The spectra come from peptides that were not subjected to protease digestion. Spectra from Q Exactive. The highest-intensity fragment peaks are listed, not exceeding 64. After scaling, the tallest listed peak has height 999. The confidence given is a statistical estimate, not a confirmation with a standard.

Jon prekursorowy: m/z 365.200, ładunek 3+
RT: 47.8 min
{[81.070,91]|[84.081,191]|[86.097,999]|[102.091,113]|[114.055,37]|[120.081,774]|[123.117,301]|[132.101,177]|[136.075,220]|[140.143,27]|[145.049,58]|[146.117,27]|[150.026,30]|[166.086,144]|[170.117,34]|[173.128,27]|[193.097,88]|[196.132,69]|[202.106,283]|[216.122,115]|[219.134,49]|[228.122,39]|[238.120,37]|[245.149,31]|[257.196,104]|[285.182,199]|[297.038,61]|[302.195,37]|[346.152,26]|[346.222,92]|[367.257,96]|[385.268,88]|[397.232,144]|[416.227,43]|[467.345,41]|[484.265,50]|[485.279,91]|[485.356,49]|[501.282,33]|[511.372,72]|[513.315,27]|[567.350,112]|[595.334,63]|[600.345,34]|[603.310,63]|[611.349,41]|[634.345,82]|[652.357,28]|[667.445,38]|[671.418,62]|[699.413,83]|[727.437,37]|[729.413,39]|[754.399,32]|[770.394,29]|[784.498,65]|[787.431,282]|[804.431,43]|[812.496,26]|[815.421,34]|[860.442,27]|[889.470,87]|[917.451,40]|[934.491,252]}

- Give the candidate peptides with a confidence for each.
  RYFKGYFL, probability 0.90

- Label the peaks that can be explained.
  * 84.081 = Imm-K-NH3
* 86.097 = Imm-L/I
* 120.081 = Imm-F
* 132.101 = y1
* 136.075 = Imm-Y
* 595.334 = b4
* 634.345 = b5-H2O
* 652.357 = b5
* 815.421 = b6

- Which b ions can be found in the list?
  b4, b5 and b6.

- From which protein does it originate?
  Glycerophosphocholine phosphodiesterase GPCPD1 (GPCPD1, Q9NPB8), residues 67 to 74.

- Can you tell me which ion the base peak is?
  The annotation at m/z 86.097 is Imm-L/I, which stands for the immonium ion of leucine or isoleucine.

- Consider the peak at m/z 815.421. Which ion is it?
  m/z 815.421 is identified as b6, representing the first 6 residues (RYFKGY), charge 1+.